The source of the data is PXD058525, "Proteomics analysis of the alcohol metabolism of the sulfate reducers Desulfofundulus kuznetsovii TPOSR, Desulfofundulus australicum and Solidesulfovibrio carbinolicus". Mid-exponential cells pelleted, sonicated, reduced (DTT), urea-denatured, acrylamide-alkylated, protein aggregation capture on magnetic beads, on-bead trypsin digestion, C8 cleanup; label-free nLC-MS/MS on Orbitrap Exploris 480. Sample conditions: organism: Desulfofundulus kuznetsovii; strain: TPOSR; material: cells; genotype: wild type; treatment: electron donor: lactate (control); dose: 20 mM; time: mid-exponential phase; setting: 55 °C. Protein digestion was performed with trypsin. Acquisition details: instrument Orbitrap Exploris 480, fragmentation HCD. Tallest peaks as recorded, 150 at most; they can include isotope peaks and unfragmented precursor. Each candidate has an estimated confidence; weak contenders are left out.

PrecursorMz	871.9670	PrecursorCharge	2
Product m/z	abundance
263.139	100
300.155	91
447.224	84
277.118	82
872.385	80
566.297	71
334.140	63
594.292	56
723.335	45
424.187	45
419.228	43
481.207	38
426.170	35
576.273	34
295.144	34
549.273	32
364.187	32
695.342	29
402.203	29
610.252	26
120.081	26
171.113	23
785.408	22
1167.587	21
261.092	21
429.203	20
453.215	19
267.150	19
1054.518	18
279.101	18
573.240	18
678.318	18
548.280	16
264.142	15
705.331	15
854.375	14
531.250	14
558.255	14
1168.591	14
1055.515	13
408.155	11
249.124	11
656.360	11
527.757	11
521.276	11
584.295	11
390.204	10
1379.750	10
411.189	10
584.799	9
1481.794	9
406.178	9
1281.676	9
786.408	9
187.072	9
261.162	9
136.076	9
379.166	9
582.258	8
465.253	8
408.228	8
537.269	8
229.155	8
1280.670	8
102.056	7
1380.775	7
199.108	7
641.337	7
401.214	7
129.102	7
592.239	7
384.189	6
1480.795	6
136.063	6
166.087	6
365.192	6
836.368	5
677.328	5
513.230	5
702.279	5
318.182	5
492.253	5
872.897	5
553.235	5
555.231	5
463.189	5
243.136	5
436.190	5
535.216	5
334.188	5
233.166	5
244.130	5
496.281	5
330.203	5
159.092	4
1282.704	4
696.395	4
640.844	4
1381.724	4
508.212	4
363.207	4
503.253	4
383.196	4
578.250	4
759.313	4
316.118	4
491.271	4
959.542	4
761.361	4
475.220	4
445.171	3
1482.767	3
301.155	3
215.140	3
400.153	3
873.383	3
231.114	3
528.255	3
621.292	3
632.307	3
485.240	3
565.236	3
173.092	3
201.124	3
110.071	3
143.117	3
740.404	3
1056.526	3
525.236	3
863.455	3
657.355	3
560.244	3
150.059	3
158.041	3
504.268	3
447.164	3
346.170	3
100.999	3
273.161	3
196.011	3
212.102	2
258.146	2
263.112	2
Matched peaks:
  102.056 immonium E
  120.081 immonium F
  166.087 y1+
  187.072 b2+
  263.139 y2+
  264.142 y2+ 13C
  300.155 b3+
  346.170 y3-H2O+
  364.187 y3+
  365.192 y3+ 13C
  383.196 internal VEPG
  411.189 b4-H2O+
  429.203 b4+
  496.281 internal PGDIL
  527.757 b10++
  528.255 b10++ 13C
  584.295 b11++
  584.799 b11++ 13C
  640.844 b12++
  656.360 b6+
  785.408 b7+
  786.408 b7+ 13C
  863.455 p-NH3++
  1054.518 b10+
  1055.515 b10+ 13C
  1056.526 b10+ 13C2
  1167.587 b11+
  1168.591 b11+ 13C
  1280.670 b12+
  1281.676 b12+ 13C
  1379.750 b13+
  1480.795 b14+
  1481.794 b14+ 13C
Top candidate: DALEKVEPGDILVTPF
Assignment confidence: near certain
Mods: none
Chemical formula: C80H127N17O26
Backbone bonds with an ion: 11 of 15
Cleavage: one end was not made by the enzyme